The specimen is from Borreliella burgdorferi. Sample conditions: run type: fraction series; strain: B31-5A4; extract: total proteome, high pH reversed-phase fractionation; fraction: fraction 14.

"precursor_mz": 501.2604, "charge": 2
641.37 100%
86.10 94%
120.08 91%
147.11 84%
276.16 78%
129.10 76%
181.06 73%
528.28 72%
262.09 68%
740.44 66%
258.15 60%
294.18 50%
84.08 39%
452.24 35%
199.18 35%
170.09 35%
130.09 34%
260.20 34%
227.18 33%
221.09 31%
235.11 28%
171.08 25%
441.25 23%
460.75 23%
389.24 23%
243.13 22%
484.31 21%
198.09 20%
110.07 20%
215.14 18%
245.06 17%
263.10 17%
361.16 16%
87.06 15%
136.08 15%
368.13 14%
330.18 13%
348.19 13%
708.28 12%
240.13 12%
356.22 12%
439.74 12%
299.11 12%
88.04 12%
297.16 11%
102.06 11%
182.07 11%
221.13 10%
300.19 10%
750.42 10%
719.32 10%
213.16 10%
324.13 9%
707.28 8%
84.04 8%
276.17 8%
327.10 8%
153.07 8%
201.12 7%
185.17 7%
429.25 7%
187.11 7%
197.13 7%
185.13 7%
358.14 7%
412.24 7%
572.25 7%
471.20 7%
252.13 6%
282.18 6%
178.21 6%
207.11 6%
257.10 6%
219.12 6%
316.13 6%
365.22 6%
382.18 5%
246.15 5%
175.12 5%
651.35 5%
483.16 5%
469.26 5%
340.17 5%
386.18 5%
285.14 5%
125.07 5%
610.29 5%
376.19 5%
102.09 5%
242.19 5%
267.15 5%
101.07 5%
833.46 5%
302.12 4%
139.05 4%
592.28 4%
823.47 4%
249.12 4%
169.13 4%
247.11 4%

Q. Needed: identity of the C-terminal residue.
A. K (lysine).

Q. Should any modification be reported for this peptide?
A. Yes: oxidation on M2.

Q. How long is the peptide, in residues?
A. Residue count: 8.

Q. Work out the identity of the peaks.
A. 147.11 y1, 294.18 y2, 441.25 y3, 528.28 y4, 641.37 y5, 740.44 y6, 262.09 b2, 361.16 b3, 129.10 y1-H2O, 130.09 y1-NH3, 276.17 y2-H2O, 823.47 y7-CH4SO, 198.09 b2-CH4SO, 245.06 b2-NH3, 297.16 b3-CH4SO, 87.06 a1, 469.26 precursor-CH4SO++, 282.18 int. VIS-H2O, 300.19 int. VIS, 330.18 int. ISF-H2O, 348.19 int. ISF, 382.18 int. SFF, 84.08 imm. K-NH3, 86.10 imm. L/I, 120.08 imm. F

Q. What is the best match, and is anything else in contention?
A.
1. NM(ox)VISFFK (almost certain, 99%)

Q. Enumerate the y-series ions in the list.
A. y1, y2, y3, y4, y5 and y6.